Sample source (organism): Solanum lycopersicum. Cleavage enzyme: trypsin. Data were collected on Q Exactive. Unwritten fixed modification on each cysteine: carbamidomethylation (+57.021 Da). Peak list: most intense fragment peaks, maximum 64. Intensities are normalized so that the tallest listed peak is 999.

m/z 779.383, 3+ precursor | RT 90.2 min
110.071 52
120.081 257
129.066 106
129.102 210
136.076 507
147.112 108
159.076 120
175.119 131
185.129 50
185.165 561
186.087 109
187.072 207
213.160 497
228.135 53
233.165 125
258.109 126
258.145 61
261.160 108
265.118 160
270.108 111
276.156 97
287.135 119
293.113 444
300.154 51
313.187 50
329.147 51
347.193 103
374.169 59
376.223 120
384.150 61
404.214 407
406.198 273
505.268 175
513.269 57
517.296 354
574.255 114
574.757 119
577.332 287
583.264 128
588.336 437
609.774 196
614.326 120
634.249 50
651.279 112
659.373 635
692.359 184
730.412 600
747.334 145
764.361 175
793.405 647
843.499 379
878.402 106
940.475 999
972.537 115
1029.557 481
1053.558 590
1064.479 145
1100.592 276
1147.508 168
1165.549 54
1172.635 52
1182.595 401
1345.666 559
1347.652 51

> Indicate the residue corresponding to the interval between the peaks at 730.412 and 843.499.
The difference is 113.087, which corresponds to leucine or isoleucine (L/I), residue mass 113.084.

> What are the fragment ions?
[(129.066, "internal AG"), (129.102, "y1-H2O"), (136.076, "immonium Y"), (147.112, "y1"), (159.076, "b2"), (185.129, "internal LA"), (186.087, "internal GQ"), (187.072, "internal AD"), (228.135, "internal NI"), (258.109, "internal AGE"), (258.145, "y2-H2O"), (270.108, "b3-NH3"), (276.156, "y2"), (287.135, "b3"), (300.154, "internal GEL"), (313.187, "internal AALG"), (329.147, "internal AAGE"), (347.193, "y3"), (374.169, "b4"), (404.214, "y4"), (517.296, "y5"), (588.336, "y6"), (634.249, "b6-NH3"), (651.279, "b6"), (659.373, "y7"), (730.412, "y8"), (747.334, "b7-NH3"), (764.361, "b7"), (843.499, "y9"), (878.402, "b8"), (972.537, "y10"), (1029.557, "y11"), (1100.592, "y12"), (1147.508, "b11-H2O")]

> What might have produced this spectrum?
{"TGQSYNINADTAAGELAAALGAEK": "99%"}
Probably mixed in: LVYELFTDTLTSR, 2+, precursor 779.41. Ions: y1 175.119, b2 213.160, b3 376.223, b4 505.268, y5 577.332, y6 692.359, y7 793.405, y8 940.475, y9 1053.558, y10 1182.595, y11 1345.666